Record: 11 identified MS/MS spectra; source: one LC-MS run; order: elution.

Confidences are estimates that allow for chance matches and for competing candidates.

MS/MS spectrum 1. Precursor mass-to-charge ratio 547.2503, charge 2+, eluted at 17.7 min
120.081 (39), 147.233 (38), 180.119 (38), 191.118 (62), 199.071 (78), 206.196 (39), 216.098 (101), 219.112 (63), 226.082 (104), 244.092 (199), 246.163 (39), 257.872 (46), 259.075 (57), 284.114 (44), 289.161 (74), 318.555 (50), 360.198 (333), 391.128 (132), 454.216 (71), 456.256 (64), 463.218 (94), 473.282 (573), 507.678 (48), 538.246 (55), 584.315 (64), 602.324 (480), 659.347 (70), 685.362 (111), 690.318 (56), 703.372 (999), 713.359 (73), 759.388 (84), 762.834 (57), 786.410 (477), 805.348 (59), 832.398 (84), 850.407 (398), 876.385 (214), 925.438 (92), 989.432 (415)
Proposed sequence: NEM(+15.99)TELANR
Certainty: 0.99
Share of listed intensity explained: 69% | Bonds covered: 6 of 8 | Observed mass: 1092.486 Da
Fragment ions: 216.098 a(2)+; 226.082 b(2)-H2O+; 244.092 b(2)+; 289.161 y(2)+; 360.198 y(3)+; 391.128 b(3)+; 456.256 y(4)-NH3+; 473.282 y(4)+; 538.246 p-H2O++; 584.315 y(5)-H2O+; 602.324 y(5)+; 685.362 y(6)-H2O+; 703.372 y(6)+; 786.410 y(7)-CH4SO+; 832.398 y(7)-H2O+; 850.407 y(7)+

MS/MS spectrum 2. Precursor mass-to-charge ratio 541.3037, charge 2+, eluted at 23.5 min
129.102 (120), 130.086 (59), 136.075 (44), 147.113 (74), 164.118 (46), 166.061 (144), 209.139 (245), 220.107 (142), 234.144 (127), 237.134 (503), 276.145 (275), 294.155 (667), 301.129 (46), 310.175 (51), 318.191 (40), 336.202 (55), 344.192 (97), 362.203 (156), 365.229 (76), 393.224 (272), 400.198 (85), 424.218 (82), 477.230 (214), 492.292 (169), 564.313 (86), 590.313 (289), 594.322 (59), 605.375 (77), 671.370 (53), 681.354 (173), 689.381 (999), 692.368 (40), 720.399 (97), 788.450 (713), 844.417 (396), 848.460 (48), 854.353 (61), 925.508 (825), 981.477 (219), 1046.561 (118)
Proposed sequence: GVHVVIDQSK
Certainty: 0.99
Share of listed intensity explained: 77% | Bonds covered: 8 of 9 | Protein: Aerobic glycerol-3-phosphate dehydrogenase (glpD, Q99UH2) | Protein positions: 254-263 | Species: Staphylococcus aureus | Observed mass: 1080.593 Da
Fragment ions: 129.102 a(2)+; 130.086 y(1)-NH3+; 147.113 y(1)+; 209.139 internal VH-CO; 234.144 y(2)+; 237.134 internal VH; 276.145 b(3)-H2O+; 294.155 b(3)+; 336.202 internal VHV; 344.192 y(3)-H2O+; 362.203 y(3)+; 365.229 a(4)+; 393.224 b(4)+; 477.230 y(4)+; 492.292 b(5)+; 590.313 y(5)+; 605.375 b(6)+; 671.370 y(6)-H2O+; 689.381 y(6)+; 720.399 b(7)+; 788.450 y(7)+; 848.460 b(8)+; 925.508 y(8)+

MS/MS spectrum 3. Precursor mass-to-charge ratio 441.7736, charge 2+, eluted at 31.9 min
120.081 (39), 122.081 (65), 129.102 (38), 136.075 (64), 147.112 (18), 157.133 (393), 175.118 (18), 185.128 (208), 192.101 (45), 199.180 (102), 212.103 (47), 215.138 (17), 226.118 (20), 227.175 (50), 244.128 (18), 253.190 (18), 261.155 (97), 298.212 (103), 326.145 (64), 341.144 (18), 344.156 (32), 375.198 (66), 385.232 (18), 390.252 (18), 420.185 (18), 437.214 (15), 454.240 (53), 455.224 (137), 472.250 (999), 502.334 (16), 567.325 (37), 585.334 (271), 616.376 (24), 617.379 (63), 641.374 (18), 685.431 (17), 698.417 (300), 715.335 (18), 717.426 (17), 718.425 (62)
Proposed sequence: AIILPNNK
Certainty: 0.99
Share of listed intensity explained: 83% | Bonds covered: 6 of 7 | Protein: Uncharacterized protein SAV1226 (SAV1226, Q99UP2) | Protein positions: 382-389 | Species: Staphylococcus aureus | Observed mass: 881.533 Da
Fragment ions: 129.102 y(1)-H2O+; 147.112 y(1)+; 157.133 a(2)+; 185.128 b(2)+; 199.180 internal II-CO; 212.103 internal PN; 227.175 internal II; 244.128 y(2)-NH3+; 261.155 y(2)+; 298.212 b(3)+; 326.145 internal PNN; 375.198 y(3)+; 454.240 y(4)-H2O+; 455.224 y(4)-NH3+; 472.250 y(4)+; 585.334 y(5)+; 698.417 y(6)+; 718.425 b(7)-H2O+

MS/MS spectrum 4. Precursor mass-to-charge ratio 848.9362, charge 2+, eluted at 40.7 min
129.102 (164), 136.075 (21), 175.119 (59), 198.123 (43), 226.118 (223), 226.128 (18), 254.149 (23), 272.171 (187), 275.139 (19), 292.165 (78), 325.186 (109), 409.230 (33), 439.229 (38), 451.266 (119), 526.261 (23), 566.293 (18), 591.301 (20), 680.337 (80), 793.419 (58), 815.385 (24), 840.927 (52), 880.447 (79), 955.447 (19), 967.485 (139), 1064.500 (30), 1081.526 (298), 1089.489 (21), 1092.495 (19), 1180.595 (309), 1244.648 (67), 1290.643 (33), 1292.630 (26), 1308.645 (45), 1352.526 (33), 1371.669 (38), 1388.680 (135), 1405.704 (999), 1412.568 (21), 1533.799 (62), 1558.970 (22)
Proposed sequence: YKPQVNSSINDYIR
Certainty: 0.99
Share of listed intensity explained: 79% | Bonds covered: 12 of 13 | Observed mass: 1695.858 Da
Fragment ions: 136.075 imm Y; 175.119 y(1)+; 198.123 internal PQ-CO; 226.118 internal PQ; 275.139 b(2)-NH3+; 292.165 b(2)+; 325.186 internal PQV; 439.229 internal PQVN; 451.266 y(3)+; 526.261 internal PQVNS; 566.293 y(4)+; 680.337 y(5)+; 793.419 y(6)+; 880.447 y(7)+; 967.485 y(8)+; 1064.500 y(9)-NH3+; 1081.526 y(9)+; 1180.595 y(10)+; 1290.643 y(11)-H2O+; 1308.645 y(11)+; 1388.680 y(12)-NH3+; 1405.704 y(12)+; 1533.799 y(13)+

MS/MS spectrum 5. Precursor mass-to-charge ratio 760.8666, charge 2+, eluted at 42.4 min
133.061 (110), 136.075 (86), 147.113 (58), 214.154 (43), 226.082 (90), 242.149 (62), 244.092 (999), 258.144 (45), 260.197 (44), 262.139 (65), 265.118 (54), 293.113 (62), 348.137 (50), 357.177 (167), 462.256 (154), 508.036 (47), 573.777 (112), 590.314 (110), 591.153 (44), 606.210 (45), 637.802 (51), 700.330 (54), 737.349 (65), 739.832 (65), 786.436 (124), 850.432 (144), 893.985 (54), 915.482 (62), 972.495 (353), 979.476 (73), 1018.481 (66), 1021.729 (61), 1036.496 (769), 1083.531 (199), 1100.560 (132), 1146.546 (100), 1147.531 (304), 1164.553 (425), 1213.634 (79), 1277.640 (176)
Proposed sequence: DQIQGELM(+15.99)QSLDK
Certainty: 0.99
Share of listed intensity explained: 82% | Bonds covered: 10 of 12 | Observed mass: 1519.719 Da
Fragment ions: 147.113 y(1)+; 214.154 internal QI-CO; 226.082 b(2)-H2O+; 242.149 internal QI; 244.092 b(2)+; 262.139 y(2)+; 357.177 b(3)+; 462.256 y(4)+; 573.777 y(10)-H2O++; 590.314 y(5)+; 737.349 y(6)+; 786.436 y(7)-CH4SO+; 850.432 y(7)+; 915.482 y(8)-CH4SO+; 972.495 y(9)-CH4SO+; 979.476 y(8)+; 1018.481 y(9)-H2O+; 1036.496 y(9)+; 1100.560 y(10)-CH4SO+; 1146.546 y(10)-H2O+; 1147.531 y(10)-NH3+; 1164.553 y(10)+; 1213.634 y(11)-CH4SO+; 1277.640 y(11)+

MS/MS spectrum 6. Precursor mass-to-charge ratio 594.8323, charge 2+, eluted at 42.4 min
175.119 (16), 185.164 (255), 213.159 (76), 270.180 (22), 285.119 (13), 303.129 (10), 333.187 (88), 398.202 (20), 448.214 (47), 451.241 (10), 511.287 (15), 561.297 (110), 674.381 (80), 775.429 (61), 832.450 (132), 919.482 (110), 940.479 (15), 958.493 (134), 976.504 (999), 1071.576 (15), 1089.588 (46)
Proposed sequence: VIGSGTILDSAR
Certainty: 0.99
Share of listed intensity explained: 97% | Bonds covered: 10 of 11 | Protein: L-lactate dehydrogenase 1 (ldh1, P65255) | Protein positions: 144-155 | Species: Staphylococcus aureus | Observed mass: 1187.650 Da
Fragment ions: 175.119 y(1)+; 185.164 a(2)+; 213.159 b(2)+; 270.180 b(3)+; 303.129 internal GSGT; 333.187 y(3)+; 448.214 y(4)+; 451.241 y(9)-H2O++; 561.297 y(5)+; 674.381 y(6)+; 775.429 y(7)+; 832.450 y(8)+; 919.482 y(9)+; 958.493 y(10)-H2O+; 976.504 y(10)+; 1071.576 y(11)-H2O+; 1089.588 y(11)+

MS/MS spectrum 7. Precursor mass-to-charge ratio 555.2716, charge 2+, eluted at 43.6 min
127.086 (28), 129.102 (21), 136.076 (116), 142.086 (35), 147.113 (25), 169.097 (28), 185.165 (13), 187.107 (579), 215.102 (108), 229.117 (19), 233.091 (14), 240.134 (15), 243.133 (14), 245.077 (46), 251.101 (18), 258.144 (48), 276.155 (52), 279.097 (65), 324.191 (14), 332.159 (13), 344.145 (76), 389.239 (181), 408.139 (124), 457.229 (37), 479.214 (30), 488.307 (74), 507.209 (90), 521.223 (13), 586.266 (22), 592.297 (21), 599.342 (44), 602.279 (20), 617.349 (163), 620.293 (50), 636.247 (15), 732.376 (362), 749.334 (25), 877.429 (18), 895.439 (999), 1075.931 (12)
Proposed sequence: DVYDEVLEK
Certainty: 0.99
Share of listed intensity explained: 90% | Bonds covered: 7 of 8 | Protein: 1-pyrroline-5-carboxylate dehydrogenase (rocA, P63939) | Protein positions: 331-339 | Species: Staphylococcus aureus | Observed mass: 1108.529 Da
Fragment ions: 129.102 y(1)-H2O+; 136.076 imm Y; 147.113 y(1)+; 187.107 a(2)+; 215.102 b(2)+; 229.117 internal EV; 243.133 internal LE; 245.077 internal DE; 251.101 internal YD-CO; 258.144 y(2)-H2O+; 276.155 y(2)+; 279.097 internal YD; 344.145 internal DEV; 389.239 y(3)+; 408.139 internal YDE; 457.229 internal DEVL; 488.307 y(4)+; 507.209 internal VYDE; 599.342 y(5)-H2O+; 617.349 y(5)+; 732.376 y(6)+; 877.429 y(7)-H2O+; 895.439 y(7)+

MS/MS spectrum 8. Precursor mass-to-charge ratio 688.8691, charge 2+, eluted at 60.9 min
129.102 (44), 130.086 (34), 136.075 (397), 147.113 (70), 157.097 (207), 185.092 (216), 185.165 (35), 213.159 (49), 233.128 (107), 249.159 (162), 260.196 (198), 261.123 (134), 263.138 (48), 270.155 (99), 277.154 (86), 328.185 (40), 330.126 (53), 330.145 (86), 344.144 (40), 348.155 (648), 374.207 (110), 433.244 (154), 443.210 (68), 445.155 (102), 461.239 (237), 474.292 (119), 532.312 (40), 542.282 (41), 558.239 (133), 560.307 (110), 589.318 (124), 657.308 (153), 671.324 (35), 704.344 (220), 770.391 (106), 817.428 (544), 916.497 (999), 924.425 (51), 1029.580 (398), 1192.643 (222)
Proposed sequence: SPYIVLDDVDIK
Certainty: 0.99
Share of listed intensity explained: 89% | Bonds covered: 9 of 11 | Protein: Putative aldehyde dehydrogenase (SAV2122, Q99SD6) | Protein positions: 250-261 | Species: Staphylococcus aureus | Observed mass: 1375.724 Da
Fragment ions: 129.102 y(1)-H2O+; 130.086 y(1)-NH3+; 136.075 imm Y; 147.113 y(1)+; 157.097 a(2)+; 185.092 b(2)+; 185.165 internal IV-CO; 213.159 internal IV; 233.128 internal PY-CO; 249.159 internal YI-CO; 260.196 y(2)+; 261.123 internal PY; 277.154 internal YI; 328.185 internal VLD; 330.145 b(3)-H2O+; 344.144 internal LDD; 348.155 b(3)+; 374.207 internal PYI; 433.244 a(4)+; 443.210 internal VLDD; 445.155 internal DDVD; 461.239 b(4)+; 474.292 y(4)+; 532.312 a(5)+; 560.307 b(5)+; 589.318 y(5)+; 704.344 y(6)+; 817.428 y(7)+; 916.497 y(8)+; 1029.580 y(9)+; 1192.643 y(10)+

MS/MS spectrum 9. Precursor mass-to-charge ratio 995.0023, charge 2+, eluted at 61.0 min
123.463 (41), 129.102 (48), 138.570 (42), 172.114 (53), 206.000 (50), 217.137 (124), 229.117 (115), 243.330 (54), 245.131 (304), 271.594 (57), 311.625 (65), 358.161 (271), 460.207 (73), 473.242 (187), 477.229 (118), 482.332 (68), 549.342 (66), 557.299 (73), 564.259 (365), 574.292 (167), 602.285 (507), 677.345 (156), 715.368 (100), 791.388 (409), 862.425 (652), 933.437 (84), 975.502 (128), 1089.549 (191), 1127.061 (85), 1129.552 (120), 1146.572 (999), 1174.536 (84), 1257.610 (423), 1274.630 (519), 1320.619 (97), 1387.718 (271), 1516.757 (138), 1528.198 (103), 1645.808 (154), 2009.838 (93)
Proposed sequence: MIVEEIQGNIANLSNSEK
Certainty: 0.99
Share of listed intensity explained: 85% | Bonds covered: 13 of 17 | Protein: Urease accessory protein UreE (ureE, Q99RY1) | Protein positions: 1-18 | Species: Staphylococcus aureus | Observed mass: 1987.990 Da
Fragment ions: 129.102 y(1)-H2O+; 217.137 a(2)+; 229.117 internal VE; 245.131 b(2)+; 358.161 internal VEE; 460.207 y(4)-NH3+; 473.242 b(4)+; 477.229 y(4)+; 564.259 y(5)+; 574.292 a(5)+; 602.285 b(5)+; 677.345 y(6)+; 715.368 b(6)+; 791.388 y(7)+; 862.425 y(8)+; 975.502 y(9)+; 1089.549 y(10)+; 1129.552 y(11)-NH3+; 1146.572 y(11)+; 1257.610 y(12)-NH3+; 1274.630 y(12)+; 1387.718 y(13)+; 1516.757 y(14)+; 1645.808 y(15)+

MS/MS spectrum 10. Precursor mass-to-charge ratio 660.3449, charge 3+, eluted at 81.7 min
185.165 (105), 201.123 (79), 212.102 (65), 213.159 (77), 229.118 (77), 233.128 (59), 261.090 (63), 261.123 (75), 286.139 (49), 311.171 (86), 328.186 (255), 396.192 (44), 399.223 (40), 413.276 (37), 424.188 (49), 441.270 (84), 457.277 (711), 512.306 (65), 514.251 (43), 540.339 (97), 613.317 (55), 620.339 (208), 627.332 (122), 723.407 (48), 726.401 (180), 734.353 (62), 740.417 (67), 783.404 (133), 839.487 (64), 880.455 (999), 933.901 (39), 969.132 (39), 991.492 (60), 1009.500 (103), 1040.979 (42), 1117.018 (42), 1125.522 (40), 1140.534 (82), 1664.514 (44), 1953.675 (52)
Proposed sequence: LVDIVADIMEPYYPNVK
Certainty: 0.99
Share of listed intensity explained: 84% | Bonds covered: 11 of 16 | Protein: Alanine--tRNA ligase (alaS, P67010) | Protein positions: 328-344 | Species: Staphylococcus aureus | Observed mass: 1978.013 Da
Fragment ions: 185.165 a(2)+; 201.123 internal DI-CO; 212.102 internal PN; 213.159 b(2)+; 229.118 internal DI; 233.128 internal PY-CO; 261.090 internal ME; 261.123 internal PY; 286.139 internal VAD; 311.171 internal PNV; 328.186 b(3)+; 399.223 internal DIVA; 413.276 a(4)+; 424.188 internal PYY; 441.270 b(4)+; 457.277 y(4)+; 540.339 b(5)+; 620.339 y(5)+; 726.401 b(7)+; 734.353 internal PYYPNV; 783.404 y(6)+; 839.487 b(8)+; 880.455 y(7)+; 991.492 y(8)-H2O+; 1009.500 y(8)+; 1140.534 y(9)+

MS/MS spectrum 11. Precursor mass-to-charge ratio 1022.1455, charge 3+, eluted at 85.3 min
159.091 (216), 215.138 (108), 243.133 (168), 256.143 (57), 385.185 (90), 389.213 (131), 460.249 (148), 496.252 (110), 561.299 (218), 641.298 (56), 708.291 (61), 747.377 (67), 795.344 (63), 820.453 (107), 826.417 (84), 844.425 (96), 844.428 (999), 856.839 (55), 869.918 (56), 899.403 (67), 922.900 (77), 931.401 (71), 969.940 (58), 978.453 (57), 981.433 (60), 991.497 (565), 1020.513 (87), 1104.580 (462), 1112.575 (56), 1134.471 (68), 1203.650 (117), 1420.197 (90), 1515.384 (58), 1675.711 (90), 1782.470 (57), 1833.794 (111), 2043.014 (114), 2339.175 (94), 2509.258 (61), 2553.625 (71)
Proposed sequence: IEESDM(+15.99)YLHPDLDTWVIFPWTAGQGK
Certainty: 0.90
Share of listed intensity explained: 70% | Bonds covered: 11 of 25 | Observed mass: 3063.415 Da
Fragment ions: 159.091 imm W; 215.138 a(2)+; 243.133 b(2)+; 385.185 internal PWT; 389.213 y(4)+; 460.249 y(5)+; 496.252 y(9)++; 561.299 y(6)+; 641.298 internal PWTAGQ; 747.377 y(7)+; 826.417 y(8)-H2O+; 844.428 y(8)+; 931.401 b(15)++; 991.497 y(9)+; 1104.580 y(10)+; 1134.471 b(9)+; 1203.650 y(11)+; 1675.711 b(14)+

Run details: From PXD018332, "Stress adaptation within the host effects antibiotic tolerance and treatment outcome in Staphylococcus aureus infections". The specimen is from Staphylococcus aureus. The study asks how host-mediated stress (acidic pH, neutrophils, murine abscesses) and antibiotic treatment promote antibiotic-tolerant persisters in Staphylococcus aureus. Proteomics of insoluble protein fractions was used to link protein aggregation with dormancy and regrowth. Sample conditions: extract: insoluble protein fraction, trypsin digest. The digestion used trypsin. The instrument used was Q Exactive.